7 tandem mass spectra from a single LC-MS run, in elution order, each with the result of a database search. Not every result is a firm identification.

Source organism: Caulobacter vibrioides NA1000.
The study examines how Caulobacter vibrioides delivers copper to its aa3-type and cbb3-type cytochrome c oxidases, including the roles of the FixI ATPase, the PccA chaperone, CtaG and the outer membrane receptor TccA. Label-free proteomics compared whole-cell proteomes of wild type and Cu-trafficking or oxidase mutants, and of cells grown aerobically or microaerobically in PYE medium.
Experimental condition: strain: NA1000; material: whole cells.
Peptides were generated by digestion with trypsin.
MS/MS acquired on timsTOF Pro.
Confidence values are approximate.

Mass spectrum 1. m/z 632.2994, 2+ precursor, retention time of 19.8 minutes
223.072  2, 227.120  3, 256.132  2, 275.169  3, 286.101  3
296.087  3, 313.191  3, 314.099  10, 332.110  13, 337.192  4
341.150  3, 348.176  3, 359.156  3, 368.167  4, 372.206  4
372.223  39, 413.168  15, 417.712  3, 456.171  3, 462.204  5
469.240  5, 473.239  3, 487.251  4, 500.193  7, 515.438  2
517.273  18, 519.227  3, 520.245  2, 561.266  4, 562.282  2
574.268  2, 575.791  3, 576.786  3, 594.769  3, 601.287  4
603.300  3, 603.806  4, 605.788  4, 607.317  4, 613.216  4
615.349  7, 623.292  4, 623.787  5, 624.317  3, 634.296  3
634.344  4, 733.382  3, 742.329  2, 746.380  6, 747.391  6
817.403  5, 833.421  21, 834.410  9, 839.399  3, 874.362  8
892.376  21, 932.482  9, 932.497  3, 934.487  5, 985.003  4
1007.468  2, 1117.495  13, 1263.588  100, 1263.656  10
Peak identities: y2+ = 275.169; y3+ = 372.223; y4+ = 487.251; y5+ = 615.349; y6+ = 746.380; y7+ = 833.421; y8+ = 932.482; y9++ = 517.273; b3+ = 332.110; b8+ = 892.376; b10+ = 1117.495; y4-H2O+ = 469.240; b3-H2O+ = 314.099; b4-H2O+ = 413.168; b5-H2O+ = 500.193; b8-H2O+ = 874.362; precursor-H2O++ = 623.292; precursor-NH3++ = 623.787; precursor+ = 1263.588; internal SMKD = 462.204
Candidates, best first:
1) DDTVSMKDPQK, probability 99%
Mods: none; Elemental formula: C51H86N14O21S; Calculated monoisotopic mass: 1262.5813 Da; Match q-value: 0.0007

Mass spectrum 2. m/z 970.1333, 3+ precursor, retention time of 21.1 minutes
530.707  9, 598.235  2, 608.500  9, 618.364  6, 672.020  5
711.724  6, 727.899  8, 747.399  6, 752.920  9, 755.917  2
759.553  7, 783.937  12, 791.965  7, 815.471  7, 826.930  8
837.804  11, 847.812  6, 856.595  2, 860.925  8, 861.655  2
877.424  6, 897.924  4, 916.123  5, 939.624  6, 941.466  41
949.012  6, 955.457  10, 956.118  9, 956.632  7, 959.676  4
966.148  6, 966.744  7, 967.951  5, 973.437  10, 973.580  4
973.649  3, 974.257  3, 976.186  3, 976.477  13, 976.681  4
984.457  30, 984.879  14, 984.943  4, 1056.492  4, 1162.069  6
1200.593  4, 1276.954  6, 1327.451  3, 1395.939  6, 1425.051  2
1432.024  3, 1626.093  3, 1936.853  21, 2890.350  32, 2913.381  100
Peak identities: y6+ = 618.364; y7+ = 747.399; y9+ = 941.466; y10+ = 1056.492; y19++ = 976.477; b19++ = 984.457; y19-NH3++ = 967.951
Candidates, best first:
1) SMNNVGRPTRPEAANDAAN[Deamidated]GHETLTGAR, probability 55%

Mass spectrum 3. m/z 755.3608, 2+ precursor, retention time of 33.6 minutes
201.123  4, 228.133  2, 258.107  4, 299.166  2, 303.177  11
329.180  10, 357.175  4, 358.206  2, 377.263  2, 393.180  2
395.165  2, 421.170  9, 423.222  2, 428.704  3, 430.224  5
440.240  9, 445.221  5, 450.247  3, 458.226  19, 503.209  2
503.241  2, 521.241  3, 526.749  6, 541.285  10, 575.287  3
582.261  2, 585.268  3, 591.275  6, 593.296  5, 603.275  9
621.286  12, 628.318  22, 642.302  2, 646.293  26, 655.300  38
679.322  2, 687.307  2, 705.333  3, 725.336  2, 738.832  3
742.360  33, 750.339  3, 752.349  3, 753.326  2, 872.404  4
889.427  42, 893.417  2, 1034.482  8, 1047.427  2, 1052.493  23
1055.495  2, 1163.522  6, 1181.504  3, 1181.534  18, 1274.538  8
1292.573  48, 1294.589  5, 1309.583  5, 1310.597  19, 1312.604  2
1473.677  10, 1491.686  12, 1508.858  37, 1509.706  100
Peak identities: y3+ = 303.177; y4+ = 440.240; y5+ = 541.285; y6+ = 628.318; y7+ = 742.360; y8+ = 889.427; y8++ = 445.221; y9+ = 1052.493; y9++ = 526.749; y10+ = 1181.534; y10++ = 591.275; y11+ = 1309.583; y11++ = 655.300; b2+ = 201.123; b3+ = 329.180; b4+ = 458.226; b5+ = 621.286; y7-NH3+ = 725.336; y8-NH3+ = 872.404; y9-H2O+ = 1034.482; y10-H2O+ = 1163.522; y10-H2O++ = 582.261; y11-NH3+ = 1292.573; y11-H2O++ = 646.293; b5-H2O+ = 603.275; b6-H2O+ = 750.339; a5+ = 593.296; precursor+ = 1509.706; internal VQ = 228.133; internal QE = 258.107; internal VQE = 357.175; internal QEY = 421.170
Candidates, best first:
1) TVQEYFNSTHGAR, probability 99%
Mods: none; Elemental formula: C65H96N20O22; Calculated monoisotopic mass: 1508.7008 Da; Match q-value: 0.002

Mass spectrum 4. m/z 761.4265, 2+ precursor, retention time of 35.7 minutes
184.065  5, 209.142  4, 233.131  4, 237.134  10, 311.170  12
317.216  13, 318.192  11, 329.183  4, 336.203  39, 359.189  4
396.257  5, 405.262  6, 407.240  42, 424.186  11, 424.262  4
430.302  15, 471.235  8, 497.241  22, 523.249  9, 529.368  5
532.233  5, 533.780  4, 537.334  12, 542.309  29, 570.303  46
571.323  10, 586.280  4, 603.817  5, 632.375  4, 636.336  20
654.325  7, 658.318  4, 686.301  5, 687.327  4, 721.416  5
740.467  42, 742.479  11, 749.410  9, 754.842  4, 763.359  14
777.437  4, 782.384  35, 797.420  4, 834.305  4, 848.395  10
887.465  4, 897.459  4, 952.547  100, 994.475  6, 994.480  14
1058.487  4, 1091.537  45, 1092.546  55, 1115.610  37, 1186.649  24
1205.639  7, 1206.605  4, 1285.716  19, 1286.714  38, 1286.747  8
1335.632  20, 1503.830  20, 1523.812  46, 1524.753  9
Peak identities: y3+ = 317.216; y4+ = 430.302; y5+ = 529.368; y7+ = 740.467; y9+ = 952.547; y10+ = 1115.610; y11+ = 1186.649; y12+ = 1285.716; b2+ = 237.134; b3+ = 336.203; b4+ = 407.240; b5+ = 570.303; b7+ = 782.384; b9++ = 497.241; b10+ = 1092.546; b11+ = 1205.639; b3-H2O+ = 318.192; a2+ = 209.142; a5+ = 542.309; internal PNV = 311.170; internal PDPN = 424.186; internal PDPNV = 523.249; internal PDPNVL = 636.336
Candidates, best first:
1) HVVAYPDPNVLIGK, probability 99%
Mods: none; Elemental formula: C71H112N18O19; Calculated monoisotopic mass: 1520.8351 Da; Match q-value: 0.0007

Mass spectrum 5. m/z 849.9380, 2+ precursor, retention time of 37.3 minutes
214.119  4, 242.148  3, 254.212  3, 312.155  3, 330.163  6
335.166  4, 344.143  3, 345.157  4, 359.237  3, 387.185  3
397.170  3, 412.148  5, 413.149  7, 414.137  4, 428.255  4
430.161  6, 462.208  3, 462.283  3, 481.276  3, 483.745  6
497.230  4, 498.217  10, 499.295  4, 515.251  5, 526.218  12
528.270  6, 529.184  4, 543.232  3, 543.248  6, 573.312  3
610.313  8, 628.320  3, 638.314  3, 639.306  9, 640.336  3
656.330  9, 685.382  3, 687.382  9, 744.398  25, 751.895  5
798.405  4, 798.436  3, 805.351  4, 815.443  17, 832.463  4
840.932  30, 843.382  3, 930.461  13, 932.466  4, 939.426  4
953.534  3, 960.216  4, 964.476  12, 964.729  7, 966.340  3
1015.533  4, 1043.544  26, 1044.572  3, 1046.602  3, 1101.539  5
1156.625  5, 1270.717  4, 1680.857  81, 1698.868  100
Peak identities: y6+ = 687.382; y7+ = 744.398; y8+ = 815.443; y9+ = 930.461; y10+ = 1043.544; y11+ = 1156.625; b4+ = 430.161; b5+ = 543.248; b6+ = 656.330; y8-NH3+ = 798.405; b4-H2O+ = 412.148; b5-NH3+ = 526.218; b6-H2O+ = 638.314; b6-NH3+ = 639.306; a5+ = 515.251; precursor-H2O++ = 840.932; precursor+ = 1698.868
Candidates, best first:
1) QADDLILDAGPESAKR, probability 90%
Mods: none; Elemental formula: C71H119N21O27; Calculated monoisotopic mass: 1697.8584 Da; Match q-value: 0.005

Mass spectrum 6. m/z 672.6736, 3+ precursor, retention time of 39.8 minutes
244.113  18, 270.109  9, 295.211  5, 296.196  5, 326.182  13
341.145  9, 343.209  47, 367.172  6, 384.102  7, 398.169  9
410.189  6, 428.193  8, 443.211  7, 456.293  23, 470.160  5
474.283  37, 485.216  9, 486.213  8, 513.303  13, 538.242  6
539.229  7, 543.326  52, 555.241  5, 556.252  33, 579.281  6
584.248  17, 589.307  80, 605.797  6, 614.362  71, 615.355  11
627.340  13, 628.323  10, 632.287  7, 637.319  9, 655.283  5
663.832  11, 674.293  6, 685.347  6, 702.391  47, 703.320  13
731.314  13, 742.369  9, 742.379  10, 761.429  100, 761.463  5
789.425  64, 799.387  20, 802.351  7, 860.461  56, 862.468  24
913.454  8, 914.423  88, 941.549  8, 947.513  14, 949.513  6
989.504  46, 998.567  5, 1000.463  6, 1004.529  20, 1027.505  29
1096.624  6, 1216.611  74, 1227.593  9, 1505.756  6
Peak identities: y3+ = 474.283; y4+ = 589.307; y5+ = 702.391; y6+ = 789.425; y7+ = 860.461; y8+ = 989.504; b5+ = 513.303; b6+ = 627.340; b7+ = 742.369; b8+ = 799.387; b9+ = 914.423; b10+ = 1027.505; b12+ = 1227.593; b3-H2O+ = 295.211; b3-NH3+ = 296.196
Candidates, best first:
1) KALAENN[Deamidated]GDIEASIDWLR, probability 90%
2) KALAEN[Deamidated]NGDIEASIDWLR, probability 5%
Mods: deamidation on N7; Elemental formula: C87H138N24O31; Calculated monoisotopic mass: 2014.9960 Da; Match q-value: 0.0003

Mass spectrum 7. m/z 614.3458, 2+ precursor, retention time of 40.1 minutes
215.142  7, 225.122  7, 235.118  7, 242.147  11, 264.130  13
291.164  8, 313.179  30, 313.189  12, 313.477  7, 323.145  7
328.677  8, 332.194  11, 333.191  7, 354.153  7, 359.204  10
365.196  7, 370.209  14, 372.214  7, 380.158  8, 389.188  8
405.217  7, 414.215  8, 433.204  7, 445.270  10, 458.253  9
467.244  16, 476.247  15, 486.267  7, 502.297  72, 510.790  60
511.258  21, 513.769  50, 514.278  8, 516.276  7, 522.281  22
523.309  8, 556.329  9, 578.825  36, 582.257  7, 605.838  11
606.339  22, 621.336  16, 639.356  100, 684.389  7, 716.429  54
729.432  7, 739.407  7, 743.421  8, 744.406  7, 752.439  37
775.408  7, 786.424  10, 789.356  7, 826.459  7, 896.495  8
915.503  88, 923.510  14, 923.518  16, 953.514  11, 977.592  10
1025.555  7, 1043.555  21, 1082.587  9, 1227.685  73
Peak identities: y3+ = 332.194; y4+ = 445.270; y5+ = 502.297; y6+ = 639.356; y7+ = 752.439; y8+ = 915.503; y8++ = 458.253; y9+ = 1043.555; y9++ = 522.281; y10++ = 578.825; b3+ = 313.189; b4+ = 476.247; b8+ = 896.495; b9+ = 953.514; y9-NH3++ = 513.769; precursor-NH3++ = 605.838; precursor+ = 1227.685; internal LQ = 242.147
Candidates, best first:
1) ALQYIHGIGQK, probability 99%
Mods: none; Elemental formula: C56H90N16O15; Calculated monoisotopic mass: 1226.6772 Da; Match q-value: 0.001